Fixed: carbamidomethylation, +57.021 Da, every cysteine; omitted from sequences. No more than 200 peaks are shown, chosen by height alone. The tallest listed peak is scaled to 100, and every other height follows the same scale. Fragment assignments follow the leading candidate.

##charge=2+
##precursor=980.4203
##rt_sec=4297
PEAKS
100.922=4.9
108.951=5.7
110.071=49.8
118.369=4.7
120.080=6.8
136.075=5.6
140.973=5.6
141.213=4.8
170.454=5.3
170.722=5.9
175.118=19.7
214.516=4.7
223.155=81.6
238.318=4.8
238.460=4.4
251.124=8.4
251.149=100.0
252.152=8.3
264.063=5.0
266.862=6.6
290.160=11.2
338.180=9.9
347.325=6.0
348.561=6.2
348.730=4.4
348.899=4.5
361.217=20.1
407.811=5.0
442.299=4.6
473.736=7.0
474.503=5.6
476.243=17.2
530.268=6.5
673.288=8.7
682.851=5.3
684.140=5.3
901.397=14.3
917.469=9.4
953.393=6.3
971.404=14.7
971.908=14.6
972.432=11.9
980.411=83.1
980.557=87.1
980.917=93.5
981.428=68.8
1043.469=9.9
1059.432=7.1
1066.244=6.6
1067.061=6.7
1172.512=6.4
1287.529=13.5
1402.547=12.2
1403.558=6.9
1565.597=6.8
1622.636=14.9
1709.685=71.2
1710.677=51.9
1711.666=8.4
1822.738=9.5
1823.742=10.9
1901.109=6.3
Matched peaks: 175.118: y1 +R, 361.217: y3 +SV, 476.243: y4 +D, 901.397: y7 +YFD, 972.432: y8 +A, 1043.469: y9 +A, 1172.512: y10 +E, 1287.529: y11 +D, 1402.547: y12 +D, 1622.636: y14 +GY, 1709.685: y15 +S, 1822.738: y16 +L, 251.149: b2 +HL, 338.180: b3 +S, 673.288: b6 +GYD, 1059.432: b10, 223.155: a2, 971.404: precursor-H2O^2, 980.411: precursor^2, 110.071: immonium H, 120.080: immonium F, 136.075: immonium Y, 252.152: b2 iso1, 971.908: precursor-H2O^2 iso1, 980.917: precursor^2 iso1, 1403.558: y12 iso1, 1710.677: y15 iso1, 1711.666: y15 iso2, 1823.742: y16 iso1
Peptide call: HLSGYDDEAAYFDDSVR (99%)
Chemical formula: C85H118N22O32
Monoisotopic mass: 1958.8282 Da
Bond coverage: 12 of 16
Observed mass: 1958.826 Da

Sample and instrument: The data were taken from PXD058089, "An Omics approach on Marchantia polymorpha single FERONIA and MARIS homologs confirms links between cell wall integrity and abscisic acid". The sample was obtained from Marchantia polymorpha. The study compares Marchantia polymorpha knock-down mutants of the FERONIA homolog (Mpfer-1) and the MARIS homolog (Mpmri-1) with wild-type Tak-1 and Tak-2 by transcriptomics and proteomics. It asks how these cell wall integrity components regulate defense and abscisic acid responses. Recorded for this sample: run type: fraction series; material: thallus with rhizoids; pooled conditions: Tak-1, Tak-2, Mpfer-1, Mpmri-1; extract: strong cation exchange fractionation; fraction: SCX fraction 8. The peptides result from digestion with trypsin. Tandem mass spectra were obtained on Q Exactive Plus by means of HCD fragmentation.